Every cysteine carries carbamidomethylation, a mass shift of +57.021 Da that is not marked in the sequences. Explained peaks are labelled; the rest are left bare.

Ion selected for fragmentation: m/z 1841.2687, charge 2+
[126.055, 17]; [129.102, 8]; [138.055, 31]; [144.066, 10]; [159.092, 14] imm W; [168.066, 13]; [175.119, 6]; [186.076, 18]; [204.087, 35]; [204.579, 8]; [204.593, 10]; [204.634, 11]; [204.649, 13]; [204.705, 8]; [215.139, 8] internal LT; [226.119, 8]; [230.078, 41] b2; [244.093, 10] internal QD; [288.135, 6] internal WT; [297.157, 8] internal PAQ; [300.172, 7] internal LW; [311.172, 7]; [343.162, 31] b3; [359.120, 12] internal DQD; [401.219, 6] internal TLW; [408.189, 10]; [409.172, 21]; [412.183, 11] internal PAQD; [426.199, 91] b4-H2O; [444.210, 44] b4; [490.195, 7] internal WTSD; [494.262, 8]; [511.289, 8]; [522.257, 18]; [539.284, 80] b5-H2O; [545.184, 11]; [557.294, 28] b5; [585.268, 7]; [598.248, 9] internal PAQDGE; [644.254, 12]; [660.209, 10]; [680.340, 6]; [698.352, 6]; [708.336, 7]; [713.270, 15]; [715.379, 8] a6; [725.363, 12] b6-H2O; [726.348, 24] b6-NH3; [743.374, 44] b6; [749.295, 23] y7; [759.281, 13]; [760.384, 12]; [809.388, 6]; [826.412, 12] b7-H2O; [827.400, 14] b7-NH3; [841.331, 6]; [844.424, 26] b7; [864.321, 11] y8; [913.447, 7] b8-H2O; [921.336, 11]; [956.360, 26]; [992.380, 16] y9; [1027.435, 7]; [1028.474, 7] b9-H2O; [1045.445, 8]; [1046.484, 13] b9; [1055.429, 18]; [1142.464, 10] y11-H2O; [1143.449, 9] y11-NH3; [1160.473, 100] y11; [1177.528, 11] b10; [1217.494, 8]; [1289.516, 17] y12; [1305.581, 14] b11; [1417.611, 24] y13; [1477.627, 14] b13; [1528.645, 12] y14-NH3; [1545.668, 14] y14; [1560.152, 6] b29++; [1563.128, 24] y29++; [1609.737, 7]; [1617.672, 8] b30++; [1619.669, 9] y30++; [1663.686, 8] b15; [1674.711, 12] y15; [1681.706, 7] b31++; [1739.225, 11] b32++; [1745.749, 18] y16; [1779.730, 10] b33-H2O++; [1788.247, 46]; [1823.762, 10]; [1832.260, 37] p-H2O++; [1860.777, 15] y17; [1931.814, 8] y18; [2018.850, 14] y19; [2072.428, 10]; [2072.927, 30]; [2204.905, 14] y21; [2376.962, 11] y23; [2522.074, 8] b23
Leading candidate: DNLTLWTSDMQGDGESADAEQKEPAQDGEDQDVS, very high, 99%
PTMs: none; Formula: C148H225N41O67S; Precursor error: +1.3 ppm; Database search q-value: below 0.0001; Taxon: Bombyx mori; Order taken from the database: D1-N2, S8-D9, G12-D13, G14-E15, P24-A25, G28-E29, V33-S34

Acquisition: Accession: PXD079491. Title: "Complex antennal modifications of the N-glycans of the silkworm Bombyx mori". Source species: Bombyx mori. Sample conditions: extract: HILIC glycopeptide enrichment, trypsin in-solution digest. Digestion was done with trypsin. Acquisition: HCD on Q Exactive HF.